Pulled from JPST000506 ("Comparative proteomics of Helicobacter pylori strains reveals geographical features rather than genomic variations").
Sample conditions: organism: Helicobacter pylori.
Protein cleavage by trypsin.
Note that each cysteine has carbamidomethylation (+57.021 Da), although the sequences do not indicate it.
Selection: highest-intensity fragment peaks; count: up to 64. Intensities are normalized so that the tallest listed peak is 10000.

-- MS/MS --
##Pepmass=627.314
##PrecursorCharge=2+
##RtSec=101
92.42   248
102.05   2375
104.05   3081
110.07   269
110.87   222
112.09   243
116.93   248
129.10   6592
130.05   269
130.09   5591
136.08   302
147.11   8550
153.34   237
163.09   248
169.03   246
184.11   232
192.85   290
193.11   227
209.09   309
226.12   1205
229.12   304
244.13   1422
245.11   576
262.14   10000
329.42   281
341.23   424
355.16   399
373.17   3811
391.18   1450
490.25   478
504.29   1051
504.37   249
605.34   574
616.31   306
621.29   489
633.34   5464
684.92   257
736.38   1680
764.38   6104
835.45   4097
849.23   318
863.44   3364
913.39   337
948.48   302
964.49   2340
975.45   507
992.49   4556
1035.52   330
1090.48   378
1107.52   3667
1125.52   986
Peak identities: 147.11 y1 +K | 262.14 y2 +D | 391.18 y3 +E | 490.25 y4 +V | 621.29 y5 +M | 913.39 y7 +YE | 341.23 b3 +RAL | 504.29 b4 +Y | 633.34 b5 +E | 764.38 b6 +M | 863.44 b7 +V | 992.49 b8 +E | 1107.52 b9 +D | 129.10 y1-H2O | 130.09 y1-NH3 | 244.13 y2-H2O | 245.11 y2-NH3 | 373.17 y3-H2O | 616.31 b5-NH3 | 975.45 b8-NH3 | 1090.48 b9-NH3 | 605.34 a5 | 736.38 a6 | 835.45 a7 | 964.49 a8 | 229.12 internal-VE | 102.05 imm(E) | 104.05 imm(M) | 112.09 imm(R-NH3) | 136.08 imm(Y)
Match: RALYEMVEDK
Estimated probability: 99%
PTMs: none | Elemental formula: C54H88N14O18S | Bonds covered: 7 of 9 | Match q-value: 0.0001 | Source protein: Chaperone protein ClpB (clpB, P71404) | Residues: 817-826 | Residues the ladder does not order: R1-L3